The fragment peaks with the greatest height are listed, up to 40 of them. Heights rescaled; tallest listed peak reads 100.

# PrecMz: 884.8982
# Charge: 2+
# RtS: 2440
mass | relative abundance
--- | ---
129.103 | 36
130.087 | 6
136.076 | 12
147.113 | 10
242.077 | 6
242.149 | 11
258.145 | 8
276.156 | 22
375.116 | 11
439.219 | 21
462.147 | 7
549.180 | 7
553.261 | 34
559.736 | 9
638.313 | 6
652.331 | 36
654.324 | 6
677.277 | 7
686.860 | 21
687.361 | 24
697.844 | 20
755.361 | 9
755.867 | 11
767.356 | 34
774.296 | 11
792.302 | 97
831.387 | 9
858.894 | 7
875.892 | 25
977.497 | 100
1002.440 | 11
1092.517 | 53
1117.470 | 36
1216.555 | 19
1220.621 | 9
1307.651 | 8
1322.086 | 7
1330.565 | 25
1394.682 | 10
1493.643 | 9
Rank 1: GSDDSSKDPIDVNYEK
Certainty: 99%
Modified residues: none
Chemical formula: C73H113N19O32
Mass error: +1.1 ppm
Explained intensity: 86%
Precursor neutral mass: 1767.782 Da
Stretches of unproven order: G1-D3, P9-I10
Matched peaks: 147.113: y1+ | 276.156: y2+ | 439.219: y3+ | 553.261: y4+ | 652.331: y5+ | 767.356: y6+ | 977.497: y8+ | 1092.517: y9+ | 1220.621: y10+ | 1307.651: y11+ | 654.324: y11++ | 1394.682: y12+ | 697.844: y12++ | 755.361: y13++ | 375.116: b4+ | 462.147: b5+ | 549.180: b6+ | 677.277: b7+ | 792.302: b8+ | 1002.440: b10+ | 1117.470: b11+ | 1330.565: b13+ | 1493.643: b14+ | 129.103: y1-H2O+ | 130.087: y1-NH3+ | 258.145: y2-H2O+ | 242.077: b3-H2O+ | 774.296: b8-H2O+ | 875.892: precursor-H2O++ | 136.076: immonium Y | 755.867: y13++ isotope

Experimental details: Organism: Homo sapiens. Sample conditions: method: label-free. Acquired with HCD fragmentation.